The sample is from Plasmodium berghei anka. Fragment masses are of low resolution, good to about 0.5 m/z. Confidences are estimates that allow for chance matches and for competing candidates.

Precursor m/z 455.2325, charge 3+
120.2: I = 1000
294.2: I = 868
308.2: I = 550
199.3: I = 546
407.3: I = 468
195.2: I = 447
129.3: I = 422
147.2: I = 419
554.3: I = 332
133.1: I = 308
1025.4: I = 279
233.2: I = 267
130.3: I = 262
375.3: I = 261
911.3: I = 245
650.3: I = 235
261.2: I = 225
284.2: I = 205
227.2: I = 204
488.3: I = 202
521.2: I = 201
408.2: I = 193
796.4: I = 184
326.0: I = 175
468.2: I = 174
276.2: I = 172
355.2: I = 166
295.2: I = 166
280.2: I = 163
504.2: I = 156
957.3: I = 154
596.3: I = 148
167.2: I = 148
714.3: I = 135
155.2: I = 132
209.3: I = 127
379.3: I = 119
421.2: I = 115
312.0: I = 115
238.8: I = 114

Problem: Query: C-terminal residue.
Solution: Lysine, K.

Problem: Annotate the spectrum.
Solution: [(120.2, "Imm-F"), (294.2, "y(2)"), (308.2, "b(3)"), (407.3, "y(3) or b(4)"), (147.2, "y(1)"), (554.3, "y(4)"), (650.3, "b(6)"), (261.2, "b(5)²⁺"), (521.2, "b(5)"), (326.0, "b(6)²⁺"), (276.2, "y(2)-H2O"), (280.2, "a(3)"), (714.3, "y(5)"), (379.3, "a(4)")]

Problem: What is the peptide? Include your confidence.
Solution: LGHVNEC[Carbamidomethyl]FLFK
ID confidence: 99%

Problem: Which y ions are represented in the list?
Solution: y1, y2, y4 and y5.

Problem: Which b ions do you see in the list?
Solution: b3, b5 and b6.